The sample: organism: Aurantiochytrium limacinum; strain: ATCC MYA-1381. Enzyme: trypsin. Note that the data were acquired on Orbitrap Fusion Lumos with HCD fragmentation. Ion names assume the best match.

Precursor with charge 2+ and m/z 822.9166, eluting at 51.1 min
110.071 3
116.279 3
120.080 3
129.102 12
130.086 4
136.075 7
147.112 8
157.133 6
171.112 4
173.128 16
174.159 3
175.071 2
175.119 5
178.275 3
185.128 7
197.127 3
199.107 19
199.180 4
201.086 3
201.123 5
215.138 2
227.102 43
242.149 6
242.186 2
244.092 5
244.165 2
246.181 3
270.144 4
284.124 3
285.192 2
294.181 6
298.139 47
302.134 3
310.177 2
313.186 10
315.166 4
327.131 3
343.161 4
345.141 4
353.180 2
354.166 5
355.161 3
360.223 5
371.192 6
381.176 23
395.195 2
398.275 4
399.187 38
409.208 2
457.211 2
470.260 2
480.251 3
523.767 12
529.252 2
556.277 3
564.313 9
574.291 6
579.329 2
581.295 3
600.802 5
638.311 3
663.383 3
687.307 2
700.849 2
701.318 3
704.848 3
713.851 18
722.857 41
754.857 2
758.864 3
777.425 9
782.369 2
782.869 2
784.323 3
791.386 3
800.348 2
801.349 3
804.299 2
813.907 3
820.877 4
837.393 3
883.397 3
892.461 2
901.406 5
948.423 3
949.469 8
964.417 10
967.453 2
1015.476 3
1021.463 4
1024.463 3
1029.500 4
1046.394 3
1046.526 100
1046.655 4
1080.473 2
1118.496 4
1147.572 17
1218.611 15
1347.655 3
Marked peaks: 147.112 = y1; 246.181 = y2; 360.223 = y3; 564.313 = y5; 663.383 = y6; 777.425 = y7; 949.469 = y9; 1046.526 = y10; 523.767 = y10++; 1147.572 = y11; 574.291 = y11++; 1218.611 = y12; 1347.655 = y13; 722.857 = y14++; 201.123 = b2; 129.102 = y1-H2O; 130.086 = y1-NH3; 1029.500 = y10-NH3; 600.802 = y12-H2O++; 713.851 = y14-H2O++; 409.208 = b4-H2O; 581.295 = b6-H2O; 173.128 = a2; 813.907 = precursor-H2O++; 171.112 = int. TP-CO; 199.107 = int. TP; 201.086 = int. EA; 227.102 = int. PE; 270.144 = int. ATP; 284.124 = int. EAT-H2O; 298.139 = int. PEA; 302.134 = int. EAT; 399.187 = int. PEAT; 120.080 = immonium F
Top candidate: SIPEATPGDNVGFNVK
Certainty: 0.99
Molecular formula: C72H113N19O25
Monoisotopic mass: 1643.8155 Da
Share of listed intensity explained: 66%
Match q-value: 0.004
Measured neutral mass: 1643.819 Da
Cleavage: one end was not made by the enzyme
Order not shown by the fragments: S1-I2, G8-D9, G12-F13